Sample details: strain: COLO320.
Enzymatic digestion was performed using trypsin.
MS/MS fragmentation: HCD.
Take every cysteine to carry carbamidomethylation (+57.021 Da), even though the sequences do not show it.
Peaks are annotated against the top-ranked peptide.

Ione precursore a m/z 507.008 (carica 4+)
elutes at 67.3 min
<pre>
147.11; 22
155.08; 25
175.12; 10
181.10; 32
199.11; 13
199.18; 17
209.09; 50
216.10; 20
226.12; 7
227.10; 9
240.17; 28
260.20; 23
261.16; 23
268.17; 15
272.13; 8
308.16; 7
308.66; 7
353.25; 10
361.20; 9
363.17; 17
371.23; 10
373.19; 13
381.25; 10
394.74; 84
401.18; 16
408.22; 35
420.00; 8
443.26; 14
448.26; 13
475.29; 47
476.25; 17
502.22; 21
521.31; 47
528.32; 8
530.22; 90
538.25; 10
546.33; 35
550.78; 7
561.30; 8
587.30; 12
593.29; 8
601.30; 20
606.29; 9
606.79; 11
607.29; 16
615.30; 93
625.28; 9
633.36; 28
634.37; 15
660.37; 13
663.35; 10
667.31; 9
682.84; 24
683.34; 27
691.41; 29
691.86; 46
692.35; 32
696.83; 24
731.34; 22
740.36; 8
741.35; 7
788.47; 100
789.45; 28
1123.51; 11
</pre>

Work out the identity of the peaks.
{"y(1)": 147.11, "y(2)": 260.20, "y(4)": 475.29, "y(5)": 546.33, "y(6)": 633.36, "y(11)^2": 663.35, "y(12)^2": 691.86, "b(2)": 272.13, "b(3)": 401.18, "b(4)": 530.22, "b(9)^2": 550.78, "b(10)^2": 615.30, "b(11)^2": 696.83, "y(3)-17": 371.23, "y(5)-18": 528.32, "y(12)-17^2": 683.34, "b(10)-18^2": 606.29, "b(10)-17^2": 606.79, "b(12)-18^2": 731.34, "a(3)": 373.19, "a(4)": 502.22, "internal PE-28": 199.11, "internal PE-18": 209.09, "internal SQ": 216.10, "internal PE": 227.10, "internal GFR": 361.20, "b(10)-17^2 isotope": 607.29}

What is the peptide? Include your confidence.
N[Deamidated]REELGFRPEYSASQLK 0.99

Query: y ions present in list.
y1, y2, y4, y5, y6, y11 and y12.

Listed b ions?
b2, b3, b4, b9, b10 and b11.

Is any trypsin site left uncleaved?
1 in total, after R2.